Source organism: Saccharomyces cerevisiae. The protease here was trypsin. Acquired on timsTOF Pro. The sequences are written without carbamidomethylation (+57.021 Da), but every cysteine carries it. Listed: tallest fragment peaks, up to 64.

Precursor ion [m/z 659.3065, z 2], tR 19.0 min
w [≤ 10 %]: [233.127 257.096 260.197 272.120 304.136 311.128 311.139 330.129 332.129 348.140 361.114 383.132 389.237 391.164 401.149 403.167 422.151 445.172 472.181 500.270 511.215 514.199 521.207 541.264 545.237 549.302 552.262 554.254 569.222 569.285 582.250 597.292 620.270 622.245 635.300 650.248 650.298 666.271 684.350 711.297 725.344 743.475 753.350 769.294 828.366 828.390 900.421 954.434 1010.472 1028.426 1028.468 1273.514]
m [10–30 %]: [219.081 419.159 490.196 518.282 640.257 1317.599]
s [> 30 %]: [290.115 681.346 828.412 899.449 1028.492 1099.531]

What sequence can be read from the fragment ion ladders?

The neutral mass of the precursor (m/z 659.3065, 2+) is 1316.598 Da.

For the y series, read from the C-terminus and start from water plus a proton (19.018):
y2 260.197: +241.179 = a gap consistent with K + L/I
y3 389.237: +129.040 = E
y4 518.282: +129.045 = E
y5 681.346: +163.064 = Y
y6 828.412: +147.066 = F
y7 899.449: +71.037 = A
y8 1028.492: +129.043 = E
y9 1099.531: +71.039 = A
Delta mass, final y ion to intact peptide (MH+): 218.07 = a gap consistent with A + M(+15.99), or M + S

Stepping through the b ions from the N-terminus, beginning from a proton (1.007):
b2 219.081: +218.074 = a gap consistent with A + M(+15.99), or M + S
b3 290.115: +71.034 = A
b4 419.159: +129.044 = E
b5 490.196: +71.037 = A

These singly charged ions give only part of the sequence: [218.074]AEAFYEE[241.179].

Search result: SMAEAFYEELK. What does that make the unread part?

218.074: SM, 218.073 by calculation
241.179: LK, 241.179 by calculation
Its calculated mass is 1316.596 Da, and the precursor gives 1316.598.

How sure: 0.99
Fragment ions:
b2 219.081
y2 260.197
b3 290.115
internal FY 311.139
internal MAE 332.129
y3 389.237
a4 391.164
b4-18 401.149
internal MAEA 403.167
b4 419.159
b5-18 472.181
b5 490.196
y4-18 500.270
internal EAFY 511.215
y4 518.282
y9-18^2 541.264
internal FYEE 569.222
parent-18^2 650.298
y5 681.346
y6 828.412
y7 899.449
y8 1028.492
y9 1099.531
parent 1317.599